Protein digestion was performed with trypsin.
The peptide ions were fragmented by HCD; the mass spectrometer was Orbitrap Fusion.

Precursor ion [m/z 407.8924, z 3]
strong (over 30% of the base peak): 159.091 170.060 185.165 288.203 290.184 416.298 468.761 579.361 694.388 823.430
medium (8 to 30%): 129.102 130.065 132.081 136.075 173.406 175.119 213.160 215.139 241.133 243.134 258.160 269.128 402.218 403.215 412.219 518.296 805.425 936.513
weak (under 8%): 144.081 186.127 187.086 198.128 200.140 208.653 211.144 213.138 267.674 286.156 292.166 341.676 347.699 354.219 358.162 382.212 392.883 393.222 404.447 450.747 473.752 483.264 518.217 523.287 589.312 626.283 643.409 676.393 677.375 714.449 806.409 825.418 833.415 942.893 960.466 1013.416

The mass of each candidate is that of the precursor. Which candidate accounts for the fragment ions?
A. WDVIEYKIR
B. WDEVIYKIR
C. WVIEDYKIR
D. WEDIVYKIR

It's C: WVIEDYKIR. Matched b and y fragment ions: 7 for A, 7 for B, 14 for C and 7 for D.

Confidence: very strong, 99%
Marked peaks: 136.075 imm(Y) | 159.091 imm(W) | 175.119 y1 | 185.165 int. VI-28 | 200.140 y3-17^2 | 208.653 y3^2 | 213.160 int. VI | 215.139 int. IE-28 | 243.134 int. IE | 258.160 a2 | 286.156 b2 | 288.203 y2 | 290.184 y4^2 | 292.166 int. YK | 347.699 y5^2 | 358.162 int. IED | 402.218 p-17^3 | 403.215 y6-18^2 | 412.219 y6^2 | 416.298 y3 | 468.761 y7^2 | 518.296 y8^2 | 579.361 y4 | 694.388 y5 | 805.425 y6-18 | 806.409 y6-17 | 823.430 y6 | 936.513 y7